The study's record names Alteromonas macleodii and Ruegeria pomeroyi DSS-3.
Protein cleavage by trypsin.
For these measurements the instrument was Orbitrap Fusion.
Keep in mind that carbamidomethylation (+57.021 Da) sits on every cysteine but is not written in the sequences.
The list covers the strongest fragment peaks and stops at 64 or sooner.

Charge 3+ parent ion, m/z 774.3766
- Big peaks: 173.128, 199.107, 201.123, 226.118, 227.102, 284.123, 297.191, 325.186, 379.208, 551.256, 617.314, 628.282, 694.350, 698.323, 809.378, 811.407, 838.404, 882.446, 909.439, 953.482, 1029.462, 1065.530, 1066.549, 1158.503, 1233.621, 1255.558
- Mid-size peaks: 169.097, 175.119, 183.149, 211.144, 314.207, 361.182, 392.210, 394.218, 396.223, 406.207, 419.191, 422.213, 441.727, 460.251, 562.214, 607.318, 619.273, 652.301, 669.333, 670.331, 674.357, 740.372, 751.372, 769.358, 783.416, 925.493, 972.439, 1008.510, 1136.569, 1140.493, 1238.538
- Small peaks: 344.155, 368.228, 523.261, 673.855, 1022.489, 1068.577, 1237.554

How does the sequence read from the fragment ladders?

The precursor at m/z 774.3766 with charge 3+ has a neutral mass of 2320.108 Da.

y-ion ladder, read starting at the C-terminus, from H2O plus a proton (19.018):
y1 175.119: +156.101 = R
y(n) 361.182: +186.063 = perhaps W, or A + D, or E + G (order unknown)
y(n) 460.251: +99.069 = V
y(n) 607.318: +147.067 = F
y(n) 694.350: +87.032 = S
y(n) 809.378: +115.028 = D
y(n) 972.439: +163.061 = Y
y(n) 1029.462: +57.023 = G
y(n) 1158.503: +129.041 = E
y(n) 1255.558: +97.055 = P
Between the last y ion and the whole peptide (MH+): 1065.56 = residues not identified by this step

The b ladder begins at 1.007 (a proton) and is read from the N-terminus:
b(n) 422.213: +421.206 = residues not identified by this step
b(n) 551.256: +129.043 = E
b(n) 698.323: +147.067 = F
b(n) 811.407: +113.084 = L/I
b(n) 882.446: +71.039 = A
b(n) 953.482: +71.036 = A

From b 953.482, y 1255.558 and the neutral mass: 113.08 = L/I

Putting the steps together: {421.206}EFLAALPEGYDSFV{186.063}R. This is not a full sequence. L = Leu or Ile.

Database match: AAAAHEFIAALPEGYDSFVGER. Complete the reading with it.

The gap of 421.206 is AAAAH, calculated 421.207.
The gap of 186.063 is GE, calculated 186.064.
Calculated mass 2320.112 Da; observed 2320.108 Da.

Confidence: secure
Peaks accounted for: 175.119: y1, 183.149: LP-CO internal, 199.107: PE-CO internal, 211.144: LP internal, 227.102: PE internal, 284.123: PEG internal, 344.155: y3-NH3, 361.182: y3, 394.218: a5, 406.207: b8++, 422.213: b5, 441.727: b9++, 460.251: y4, 523.261: a6, 551.256: b6, 562.214: PEGYD internal, 607.318: y5, 619.273: y11-H2O++, 628.282: y11++, 670.331: a7, 694.350: y6, 698.323: b7, 783.416: a8, 809.378: y7, 811.407: b8, 882.446: b9, 925.493: a10, 953.482: b10, 972.439: y8, 1029.462: y9, 1140.493: y10-H2O, 1158.503: y10, 1237.554: y11-H2O, 1238.538: y11-NH3, 1255.558: y11